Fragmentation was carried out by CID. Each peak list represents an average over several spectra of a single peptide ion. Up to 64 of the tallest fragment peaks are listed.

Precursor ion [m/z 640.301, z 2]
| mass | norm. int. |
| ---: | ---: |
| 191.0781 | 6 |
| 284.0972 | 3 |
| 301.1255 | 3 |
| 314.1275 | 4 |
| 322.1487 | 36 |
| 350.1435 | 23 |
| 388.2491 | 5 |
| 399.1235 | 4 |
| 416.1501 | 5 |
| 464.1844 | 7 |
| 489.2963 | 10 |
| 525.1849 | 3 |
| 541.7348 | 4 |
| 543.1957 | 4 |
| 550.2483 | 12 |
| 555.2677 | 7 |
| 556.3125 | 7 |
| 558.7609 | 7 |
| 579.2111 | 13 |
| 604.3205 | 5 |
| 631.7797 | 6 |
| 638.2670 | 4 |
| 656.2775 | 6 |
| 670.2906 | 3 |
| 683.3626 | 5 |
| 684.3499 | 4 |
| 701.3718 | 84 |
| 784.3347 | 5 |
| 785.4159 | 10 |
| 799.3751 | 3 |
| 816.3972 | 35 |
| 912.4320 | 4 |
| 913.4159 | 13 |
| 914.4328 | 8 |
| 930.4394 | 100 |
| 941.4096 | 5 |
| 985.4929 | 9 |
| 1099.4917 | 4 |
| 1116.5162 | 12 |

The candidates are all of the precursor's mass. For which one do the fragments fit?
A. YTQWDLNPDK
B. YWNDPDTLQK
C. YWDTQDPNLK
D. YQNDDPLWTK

Answer: B

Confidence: 0.99
Ions assigned:
301.1255	internal-WN
314.1275	internal-PDT
322.1487	a2
350.1435	b2
388.2491	y3
416.1501	internal-WND
464.1844	b3
489.2963	y4
550.2483	y9-NH3^2
555.2677	internal-PDTLQ
558.7609	y9^2
579.2111	b4
604.3205	y5
631.7797	precursor-NH3^2
683.3626	y6-H2O
684.3499	y6-NH3
701.3718	y6
799.3751	y7-NH3
816.3972	y7
912.4320	y8-H2O
913.4159	y8-NH3
914.4328	y8-NH3+i
930.4394	y8
1099.4917	y9-NH3
1116.5162	y9